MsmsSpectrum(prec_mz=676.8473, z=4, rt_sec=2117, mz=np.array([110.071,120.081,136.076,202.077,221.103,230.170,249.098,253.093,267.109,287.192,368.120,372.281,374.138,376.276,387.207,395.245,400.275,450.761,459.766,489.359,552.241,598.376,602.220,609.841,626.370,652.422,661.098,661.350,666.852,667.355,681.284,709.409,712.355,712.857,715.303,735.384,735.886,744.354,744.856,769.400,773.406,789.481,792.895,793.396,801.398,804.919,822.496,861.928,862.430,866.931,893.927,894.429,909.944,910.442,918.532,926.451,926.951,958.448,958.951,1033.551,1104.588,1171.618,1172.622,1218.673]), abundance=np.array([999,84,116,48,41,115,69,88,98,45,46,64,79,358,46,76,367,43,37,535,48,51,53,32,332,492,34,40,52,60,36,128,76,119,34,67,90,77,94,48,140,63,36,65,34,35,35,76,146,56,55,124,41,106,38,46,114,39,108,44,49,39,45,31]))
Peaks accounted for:
  376.276 y(1) +K[+229.1629]
  489.359 y(2) +L
  652.422 y(3) +Y
  789.481 y(4) +H
  395.245 y(4)^2
  918.532 y(5) +E
  459.766 y(5)^2
  1033.551 y(6) +D
  1104.588 y(7) +A
  666.852 y(9)^2 +DL
  735.384 y(10)^2 +H
  792.895 y(11)^2 +D
  909.944 y(13)^2 +SF
  287.192 b(1) +[+229.1629]-G
  400.275 b(2) +L
  626.370 b(4) +PE
  773.406 b(5) +M[+15.9949]
  744.354 b(11)^2
  893.927 b(14)^2 +LAD
  958.448 b(15)^2 +E
  450.761 y(5)-H2O^2
  709.409 b(5)-CH4SO
  822.496 b(6)-CH4SO
  1171.618 b(9)-CH4SO
  372.281 a(2)
  598.376 a(4)
  249.098 internal EH-H2O
  253.093 internal DH
  267.109 internal EH
  368.120 internal DHD
  374.138 internal PEM[+15.9949]
  110.071 H immonium
  120.081 F immonium
  136.076 Y immonium
  230.170 tag ion
  667.355 y(9)^2 13C
  735.886 y(10)^2 13C
  744.856 b(11)^2 13C
  793.396 y(11)^2 13C
  1172.622 b(9)-CH4SO 13C
ID: [+229.1629]-GLPEM[+15.9949]ISFDHDLADEHYLK[+229.1629]
Reliability: 99%
Elemental formula: C116[13C]8H188N26[15N]2O37S
Monoisotopic mass: 2703.3620 Da
Precursor error: -0.7 ppm
Explained intensity: 78%
Cleavages seen: 16 of 18
Measured neutral mass: 2703.360 Da
Order not fixed by the main ion series: P3-E4, S7-F8

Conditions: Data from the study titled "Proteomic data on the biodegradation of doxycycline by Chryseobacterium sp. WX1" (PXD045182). Taxonomy: Chryseobacterium sp. P567. Experimental condition: strain: WX1; material: cells; time: 24 h; medium: doxycycline degradation medium. Digestion: trypsin. MS/MS on Orbitrap Exploris 480, fragmentation by HCD.